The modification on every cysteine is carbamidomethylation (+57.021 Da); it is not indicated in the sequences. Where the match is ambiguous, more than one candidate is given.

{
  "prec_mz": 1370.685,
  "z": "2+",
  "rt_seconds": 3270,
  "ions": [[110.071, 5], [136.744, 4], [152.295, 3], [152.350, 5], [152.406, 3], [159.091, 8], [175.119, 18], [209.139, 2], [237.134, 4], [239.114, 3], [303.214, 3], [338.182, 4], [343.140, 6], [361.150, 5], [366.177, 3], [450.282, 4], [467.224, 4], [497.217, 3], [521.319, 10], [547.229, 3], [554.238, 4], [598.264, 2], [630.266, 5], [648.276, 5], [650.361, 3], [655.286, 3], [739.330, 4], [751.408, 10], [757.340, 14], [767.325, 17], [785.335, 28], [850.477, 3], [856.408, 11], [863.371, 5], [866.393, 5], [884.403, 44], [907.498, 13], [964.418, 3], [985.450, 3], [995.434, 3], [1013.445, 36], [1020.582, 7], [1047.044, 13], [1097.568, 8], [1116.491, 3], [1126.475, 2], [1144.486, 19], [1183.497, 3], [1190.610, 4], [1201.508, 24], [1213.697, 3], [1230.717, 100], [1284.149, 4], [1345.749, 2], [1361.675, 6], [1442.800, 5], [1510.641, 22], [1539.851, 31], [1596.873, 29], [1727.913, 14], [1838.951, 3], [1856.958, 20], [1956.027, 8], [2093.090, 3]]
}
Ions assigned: y(1) at 175.119, y(2) at 303.214, y(3) at 450.282, y(4) at 521.319, y(5) at 650.361, y(6) at 751.408, y(7) at 850.477, y(8) at 907.498, y(9) at 1020.582, y(11) at 1230.717, y(12) at 1345.749, y(13) at 1442.800, y(14) at 1539.851, y(15) at 1596.873, y(16) at 1727.913, y(17) at 1856.958, y(18) at 1956.027, y(19) at 2093.090, y(19)++ at 1047.044, y(20)++ at 1097.568, y(21)++ at 1190.610, b(3) at 361.150, b(4) at 547.229, b(5) at 648.276, b(6) at 785.335, b(7) at 884.403, b(8) at 1013.445, b(9) at 1144.486, b(10) at 1201.508, b(13) at 1510.641, y(11)-NH3 at 1213.697, y(17)-H2O at 1838.951, b(3)-H2O at 343.140, b(5)-H2O at 630.266, b(6)-H2O at 767.325, b(7)-H2O at 866.393, b(8)-H2O at 995.434, b(9)-H2O at 1126.475, b(10)-H2O at 1183.497, a(6) at 757.340, a(7) at 856.408, a(8) at 985.450, a(9) at 1116.491, prec-H2O++ at 1361.675, int(HV-CO) at 209.139, int(HV) at 237.134, int(TH) at 239.114, int(THV) at 338.182, int(HVE) at 366.177, int(THVE) at 467.224, int(HVEM) at 497.217, imm H at 110.071, imm W at 159.091
Proposed sequence: SSWWTHVEMGPPDPILGVTEAFKR
P(correct): 99%
Chemical formula: C126H186N32O35S
Monoisotopic mass: 2739.3479 Da
Matched intensity: 94%
Bond coverage: 20 of 23
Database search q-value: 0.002
Protein: Aspartate aminotransferase, mitochondrial (GOT2, P00505)
Protein's organism: Homo sapiens
Cleavage: one end was not made by the enzyme
Order not shown by the fragments: S1-W3, P14-I15

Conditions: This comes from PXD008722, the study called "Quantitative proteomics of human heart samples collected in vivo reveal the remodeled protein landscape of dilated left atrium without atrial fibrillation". The specimen is from Homo sapiens. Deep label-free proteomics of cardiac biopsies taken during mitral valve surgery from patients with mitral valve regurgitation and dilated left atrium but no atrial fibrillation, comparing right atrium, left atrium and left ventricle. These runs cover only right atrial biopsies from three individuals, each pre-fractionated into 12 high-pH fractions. The sample: material: right atrium biopsy; clinical group: mitral valve regurgitation; fraction: 5. The digest was prepared with trypsin. Fragmentation by HCD; spectra measured on Q Exactive.